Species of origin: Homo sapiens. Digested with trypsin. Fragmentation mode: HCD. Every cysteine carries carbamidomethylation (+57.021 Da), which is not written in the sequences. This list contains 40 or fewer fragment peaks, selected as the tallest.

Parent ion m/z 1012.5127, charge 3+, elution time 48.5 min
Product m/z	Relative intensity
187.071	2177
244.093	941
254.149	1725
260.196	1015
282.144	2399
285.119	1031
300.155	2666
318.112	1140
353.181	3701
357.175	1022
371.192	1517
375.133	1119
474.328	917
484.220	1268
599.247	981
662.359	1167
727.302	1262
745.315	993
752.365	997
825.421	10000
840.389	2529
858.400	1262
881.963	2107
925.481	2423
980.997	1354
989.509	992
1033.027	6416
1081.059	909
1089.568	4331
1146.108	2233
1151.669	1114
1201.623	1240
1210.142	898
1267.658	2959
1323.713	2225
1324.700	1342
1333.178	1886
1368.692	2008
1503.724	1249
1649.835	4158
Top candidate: EGIAMDQLLSQSLPNDGDEKYEKTIIK
Probability: 0.99
PTMs: none | Calculated mass: 3034.5169 Da | Precursor error: -0.2 ppm | Cleavages seen: 16 of 26 | Protein: Programmed cell death protein 2-like (PDCD2L, Q9BRP1) | Residues: 218-244 | Taxon: Homo sapiens | Observed mass: 3034.516 Da | Stretches of unproven order: E1-G2, P14-D16, G17-D18, E19-K23, T24-I25, I26-K27
Fragment ions:
m/z 260.196: y2
m/z 474.328: y4
m/z 1151.669: y9
m/z 1323.713: y11
m/z 662.359: y11^2
m/z 1649.835: y14
m/z 825.421: y14^2
m/z 881.963: y15^2
m/z 925.481: y16^2
m/z 989.509: y17^2
m/z 1033.027: y18^2
m/z 1089.568: y19^2
m/z 1146.108: y20^2
m/z 1210.142: y21^2
m/z 1267.658: y22^2
m/z 1333.178: y23^2
m/z 1368.692: y24^2
m/z 187.071: b2
m/z 300.155: b3
m/z 371.192: b4
m/z 745.315: b7
m/z 858.400: b8
m/z 980.997: y17-NH3^2
m/z 1081.059: y19-NH3^2
m/z 1201.623: y21-NH3^2
m/z 282.144: b3-H2O
m/z 353.181: b4-H2O
m/z 484.220: b5-H2O
m/z 599.247: b6-H2O
m/z 727.302: b7-H2O
m/z 840.389: b8-H2O
m/z 244.093: internal-DQ
m/z 318.112: internal-AMD
m/z 357.175: internal-DQL
m/z 375.133: internal-MDQ